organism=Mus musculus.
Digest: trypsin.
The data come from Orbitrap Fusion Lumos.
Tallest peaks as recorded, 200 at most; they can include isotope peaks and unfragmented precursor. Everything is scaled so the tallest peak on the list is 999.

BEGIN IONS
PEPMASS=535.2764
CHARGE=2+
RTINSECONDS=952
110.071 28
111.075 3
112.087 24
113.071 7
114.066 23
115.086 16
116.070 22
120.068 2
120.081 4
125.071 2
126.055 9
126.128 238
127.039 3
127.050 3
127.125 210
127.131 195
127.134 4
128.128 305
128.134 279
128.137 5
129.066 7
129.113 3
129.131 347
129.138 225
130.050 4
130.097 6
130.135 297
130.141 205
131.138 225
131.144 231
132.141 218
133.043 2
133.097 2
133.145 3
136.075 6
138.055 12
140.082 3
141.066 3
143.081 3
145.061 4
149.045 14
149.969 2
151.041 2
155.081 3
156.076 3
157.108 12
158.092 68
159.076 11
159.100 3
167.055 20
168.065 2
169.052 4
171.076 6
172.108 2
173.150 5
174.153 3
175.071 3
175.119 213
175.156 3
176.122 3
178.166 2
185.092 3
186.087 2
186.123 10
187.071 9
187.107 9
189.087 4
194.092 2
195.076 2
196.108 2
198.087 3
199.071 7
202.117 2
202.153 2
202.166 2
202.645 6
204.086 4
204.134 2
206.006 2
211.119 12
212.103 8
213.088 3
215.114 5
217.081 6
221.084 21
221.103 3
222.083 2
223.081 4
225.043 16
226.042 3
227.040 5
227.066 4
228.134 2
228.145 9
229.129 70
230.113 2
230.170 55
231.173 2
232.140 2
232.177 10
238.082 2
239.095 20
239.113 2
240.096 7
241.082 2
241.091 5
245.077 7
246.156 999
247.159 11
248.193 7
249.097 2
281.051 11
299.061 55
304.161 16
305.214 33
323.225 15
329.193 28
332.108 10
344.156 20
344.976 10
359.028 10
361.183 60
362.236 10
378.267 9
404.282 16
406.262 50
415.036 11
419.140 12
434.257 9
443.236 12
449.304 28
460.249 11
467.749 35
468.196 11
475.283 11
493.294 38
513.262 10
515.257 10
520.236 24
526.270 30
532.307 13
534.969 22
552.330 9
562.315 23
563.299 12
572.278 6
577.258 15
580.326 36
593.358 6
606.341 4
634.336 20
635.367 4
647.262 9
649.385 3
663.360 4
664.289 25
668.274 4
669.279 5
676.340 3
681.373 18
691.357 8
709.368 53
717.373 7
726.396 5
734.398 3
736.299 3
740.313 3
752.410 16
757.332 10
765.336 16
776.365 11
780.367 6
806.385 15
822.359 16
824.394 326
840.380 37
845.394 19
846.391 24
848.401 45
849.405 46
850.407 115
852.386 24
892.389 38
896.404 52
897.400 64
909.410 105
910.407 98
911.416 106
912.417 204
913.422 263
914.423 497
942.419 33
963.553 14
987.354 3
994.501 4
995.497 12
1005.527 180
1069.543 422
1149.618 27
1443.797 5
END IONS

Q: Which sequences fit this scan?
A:
- [TMTpro]-TSSEDAR (confident)

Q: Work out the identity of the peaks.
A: R-NH3 immonium = 112.087; reporter = 126.128; reporter = 127.125; reporter = 127.131; reporter = 127.134; reporter = 128.128; reporter = 128.134; reporter = 128.137; R immonium = 129.113; reporter = 129.131; reporter = 129.138; reporter = 130.135; reporter = 130.141; reporter = 131.138; reporter = 131.144; reporter = 132.141; reporter = 133.145; y1-H2O = 157.108; y1-NH3 = 158.092; y1 = 175.119; y1 isotope = 176.122; y2-H2O = 228.145; y2-NH3 = 229.129; y2 = 246.156; y2 isotope = 247.159; intact tag = 305.214; int(SED) = 332.108; y3-NH3 = 344.156; y3 = 361.183; a1 = 378.267; b1 = 406.262; int(SSED) = 419.140; b2-H2O = 475.283; b2 = 493.294; parent-H2O 2+ = 526.270; a3 = 552.330; b3-H2O = 562.315; y5 = 577.258; b3 = 580.326; y6-NH3 = 647.262; y6 = 664.289; a4 = 681.373; b4-H2O = 691.357; b4 = 709.368; b5-H2O = 806.385; b5 = 824.394; parent = 1069.543